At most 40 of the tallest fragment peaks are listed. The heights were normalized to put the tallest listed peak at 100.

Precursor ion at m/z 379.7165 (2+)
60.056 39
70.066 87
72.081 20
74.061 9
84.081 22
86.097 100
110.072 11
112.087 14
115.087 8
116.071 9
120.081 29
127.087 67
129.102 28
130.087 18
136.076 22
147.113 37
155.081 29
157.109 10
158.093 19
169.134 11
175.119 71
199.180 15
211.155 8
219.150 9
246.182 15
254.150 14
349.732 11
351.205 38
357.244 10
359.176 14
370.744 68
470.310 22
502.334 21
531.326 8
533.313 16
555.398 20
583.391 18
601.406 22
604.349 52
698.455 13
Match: GPAC[+71.0371]LVK (prob. 99%)
Mods: propionamide on C4 | Formula: C33H59N9O9S | Cleavages seen: 5 of 6 | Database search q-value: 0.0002 | From protein: Mini-chromosome maintenance complex-binding protein (MCMBP, Q9BTE3) | Protein positions: 236-242 | Residues whose order the peaks leave open: C4-L5
Fragment annotation: 86.10 = imm L/I | 70.07 = imm P | 127.09 = a2+ | 604.35 = y5+ | 351.21 = y6++ | 147.11 = y1+ | 155.08 = b2+ | 129.10 = y1-H2O+ | 84.08 = imm K-NH3 | 72.08 = imm V | 130.09 = y1-NH3+ | 533.31 = y4+ | 246.18 = y2+ | 359.18 = internal AC[+71.0371]L

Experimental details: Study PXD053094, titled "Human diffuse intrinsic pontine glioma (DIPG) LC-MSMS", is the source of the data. The sample is from Homo sapiens. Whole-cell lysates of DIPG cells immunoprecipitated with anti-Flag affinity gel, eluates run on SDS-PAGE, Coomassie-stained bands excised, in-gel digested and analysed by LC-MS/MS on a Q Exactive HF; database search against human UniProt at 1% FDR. Sample details: material: anti-Flag immunoprecipitate from whole-cell lysate; extract: Flag affinity pull-down, SDS-PAGE gel bands. Digested with trypsin. These are HCD spectra acquired on Q Exactive HF.